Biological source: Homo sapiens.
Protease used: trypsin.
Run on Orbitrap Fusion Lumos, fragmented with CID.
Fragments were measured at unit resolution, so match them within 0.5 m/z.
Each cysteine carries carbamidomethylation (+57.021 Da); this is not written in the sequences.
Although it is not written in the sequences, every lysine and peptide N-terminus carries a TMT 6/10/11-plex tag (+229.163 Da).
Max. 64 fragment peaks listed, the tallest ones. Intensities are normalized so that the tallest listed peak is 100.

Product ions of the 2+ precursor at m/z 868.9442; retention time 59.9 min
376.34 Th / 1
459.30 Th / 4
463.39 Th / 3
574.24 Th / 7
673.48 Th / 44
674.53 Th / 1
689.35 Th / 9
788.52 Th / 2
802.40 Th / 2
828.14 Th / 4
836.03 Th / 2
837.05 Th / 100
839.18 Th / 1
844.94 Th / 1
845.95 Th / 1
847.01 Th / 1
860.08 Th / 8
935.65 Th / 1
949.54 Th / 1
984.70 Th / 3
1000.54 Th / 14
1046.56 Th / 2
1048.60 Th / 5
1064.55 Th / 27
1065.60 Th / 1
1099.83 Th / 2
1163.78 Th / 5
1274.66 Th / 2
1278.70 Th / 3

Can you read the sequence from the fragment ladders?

Since the precursor at m/z 868.9442 has charge 2+, its neutral mass is 1735.874 Da.

y series (read from the C-terminus; start 19.018, water plus a proton):
y1 376.34: +357.32 = K(+229.16)
y2 463.39: +87.05 = S
y4 673.48: +210.09 = a gap consistent with L/I + P
y ion 1048.60: +375.12 = a gap that this step does not resolve
y ion 1163.78: +115.18 = D
y ion 1278.70: +114.92 = D
How far from the last y ion to MH+? 458.18 = a gap consistent with D + N, or Q + T, after taking off the terminal +229.16

b ladder from the N-terminus, baseline proton = 1.007:
b2 459.30: +458.29 = a gap consistent with D + N, or Q + T, after taking off the terminal +229.16
b3 574.24: +114.94 = D
b4 689.35: +115.11 = D
b5 802.40: +113.05 = L/I
b6 949.54: +147.14 = maybe F, or M(+15.99)
b7 1064.55: +115.01 = D
b9 1274.66: +210.11 = a gap consistent with L/I + P
Subtract the last b ion from the whole peptide (MH+, less water): 444.21 = a gap consistent with K(+229.16) + S

That gives [458.29]DDL[147.14]D[210.11]SK; these steps do not settle the rest. L stands for leucine or isoleucine, which have the same mass.

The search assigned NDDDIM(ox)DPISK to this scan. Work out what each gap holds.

458.29 = (tmt)-ND (calculated 458.233)
147.14 = M(ox) (calculated 147.035)
210.11 = PI (calculated 210.137)
Whole peptide: calculated 1735.870 Da, measured 1735.874.

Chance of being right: 0.99
Peak identities: 376.34 (y1+) | 459.30 (b2+) | 463.39 (y2+) | 574.24 (b3+) | 673.48 (y4+) | 674.53 (y4+ isotope) | 689.35 (b4+) | 802.40 (b5+) | 860.08 (precursor-H2O++) | 949.54 (b6+) | 1048.60 (y7+) | 1064.55 (b7+) | 1065.60 (b7+ isotope) | 1163.78 (y8+) | 1274.66 (b9+) | 1278.70 (y9+)